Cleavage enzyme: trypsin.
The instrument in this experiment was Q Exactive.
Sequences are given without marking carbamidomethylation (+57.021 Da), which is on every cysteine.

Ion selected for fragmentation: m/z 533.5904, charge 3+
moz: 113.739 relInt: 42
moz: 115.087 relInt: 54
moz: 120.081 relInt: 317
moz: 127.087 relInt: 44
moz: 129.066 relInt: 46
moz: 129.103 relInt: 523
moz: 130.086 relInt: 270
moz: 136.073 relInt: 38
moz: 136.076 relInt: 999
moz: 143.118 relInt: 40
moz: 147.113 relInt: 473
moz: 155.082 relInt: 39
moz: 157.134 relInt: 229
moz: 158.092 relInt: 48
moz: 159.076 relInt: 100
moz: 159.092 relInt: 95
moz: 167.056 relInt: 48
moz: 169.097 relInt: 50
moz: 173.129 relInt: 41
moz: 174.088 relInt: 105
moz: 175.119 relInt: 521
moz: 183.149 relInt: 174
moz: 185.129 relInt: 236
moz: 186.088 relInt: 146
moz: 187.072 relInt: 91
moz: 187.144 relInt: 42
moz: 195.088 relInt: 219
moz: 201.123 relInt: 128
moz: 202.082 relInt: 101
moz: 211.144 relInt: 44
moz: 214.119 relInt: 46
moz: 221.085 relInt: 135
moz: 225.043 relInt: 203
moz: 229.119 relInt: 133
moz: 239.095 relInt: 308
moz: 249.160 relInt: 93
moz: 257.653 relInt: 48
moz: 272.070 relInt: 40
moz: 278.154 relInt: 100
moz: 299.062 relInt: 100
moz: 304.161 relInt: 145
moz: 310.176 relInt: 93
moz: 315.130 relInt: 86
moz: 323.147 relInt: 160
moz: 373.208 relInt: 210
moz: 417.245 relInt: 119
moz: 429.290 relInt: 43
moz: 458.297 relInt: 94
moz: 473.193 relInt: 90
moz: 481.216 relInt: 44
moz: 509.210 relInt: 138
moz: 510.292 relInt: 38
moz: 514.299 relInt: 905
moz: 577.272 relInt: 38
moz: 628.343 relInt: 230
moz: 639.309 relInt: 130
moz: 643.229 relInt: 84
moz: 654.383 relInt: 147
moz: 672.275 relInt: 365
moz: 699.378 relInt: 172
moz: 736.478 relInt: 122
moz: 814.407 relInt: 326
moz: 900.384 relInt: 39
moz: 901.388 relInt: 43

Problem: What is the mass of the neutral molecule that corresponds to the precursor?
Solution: It comes to 1597.749 Da, via (m/z − 1.00728) × 3.

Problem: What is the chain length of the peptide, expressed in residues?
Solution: Residues: 14.

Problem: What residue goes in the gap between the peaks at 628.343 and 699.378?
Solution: gap=71.035; residue=alanine (A); residue mass=71.037

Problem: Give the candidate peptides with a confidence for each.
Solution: GHQGEYLDANPLER
Match probability: 0.99
Lower-ranked matches: none in contention

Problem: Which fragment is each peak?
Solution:
136.076  Y immonium
514.299  y4
175.119  y1
672.275  b6
814.407  y7
628.343  y5
195.088  b2
183.149  internal-PL-CO
699.378  y6
323.147  b3
186.088  internal-QG
304.161  y2
509.210  b5
229.119  internal-LD
201.123  internal-LD-CO
417.245  y3
159.076  internal-GE-CO
187.072  internal-GE
315.130  internal-QGE
158.092  y1-NH3
257.653  y4++
211.144  internal-PL
481.216  a5
901.388  b8 isotope
900.384  b8

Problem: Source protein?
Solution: BTB/POZ and MATH domain-containing protein 2 (BPM2, A0A1Q9C564, Symbiodinium microadriaticum), residues 1242 to 1255.

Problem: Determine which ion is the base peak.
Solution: The peak at m/z 136.076 is Y immonium: the immonium ion of tyrosine.